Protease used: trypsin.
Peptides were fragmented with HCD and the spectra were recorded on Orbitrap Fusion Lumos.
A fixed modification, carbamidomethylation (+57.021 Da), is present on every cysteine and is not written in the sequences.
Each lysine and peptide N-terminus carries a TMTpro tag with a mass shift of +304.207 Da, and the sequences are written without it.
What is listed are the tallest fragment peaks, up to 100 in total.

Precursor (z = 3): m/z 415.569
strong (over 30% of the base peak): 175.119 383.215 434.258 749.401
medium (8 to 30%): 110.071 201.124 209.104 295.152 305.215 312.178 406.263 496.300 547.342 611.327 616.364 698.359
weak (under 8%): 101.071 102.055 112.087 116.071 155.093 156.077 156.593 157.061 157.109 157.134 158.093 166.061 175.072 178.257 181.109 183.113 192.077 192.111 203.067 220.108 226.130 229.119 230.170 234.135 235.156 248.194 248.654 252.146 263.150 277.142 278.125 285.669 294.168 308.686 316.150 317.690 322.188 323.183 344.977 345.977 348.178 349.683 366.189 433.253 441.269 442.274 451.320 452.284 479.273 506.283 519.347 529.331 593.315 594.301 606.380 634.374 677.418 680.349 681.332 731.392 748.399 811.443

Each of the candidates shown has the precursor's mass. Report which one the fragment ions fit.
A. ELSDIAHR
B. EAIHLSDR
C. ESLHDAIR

ELSDIAHR, choice A.

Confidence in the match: 99%
Peak labels: 175.119 y1, 312.178 y2, 156.593 y2^2, 383.215 y3, 192.111 y3^2, 496.300 y4, 248.654 y4^2, 611.327 y5, 698.359 y6, 349.683 y6^2, 811.443 y7, 434.258 b1, 547.342 b2, 634.374 b3, 749.401 b4, 157.109 y1-H2O, 158.093 y1-NH3, 294.168 y2-H2O, 295.152 y2-NH3, 366.189 y3-NH3, 479.273 y4-NH3, 593.315 y5-H2O, 594.301 y5-NH3, 680.349 y6-H2O, 681.332 y6-NH3, 529.331 b2-H2O, 616.364 b3-H2O, 731.392 b4-H2O, 406.263 a1, 519.347 a2, 606.380 a3, 175.072 internal-SD-CO, 181.109 internal-AH-CO, 183.113 internal-LS-H2O, 201.124 internal-LS, 203.067 internal-SD, 209.104 internal-AH, 229.119 internal-DI, 316.150 internal-LSD, 322.188 internal-IAH, 102.055 E immonium, 110.071 H immonium, 112.087 R-NH3 immonium, 305.215 cleaved tag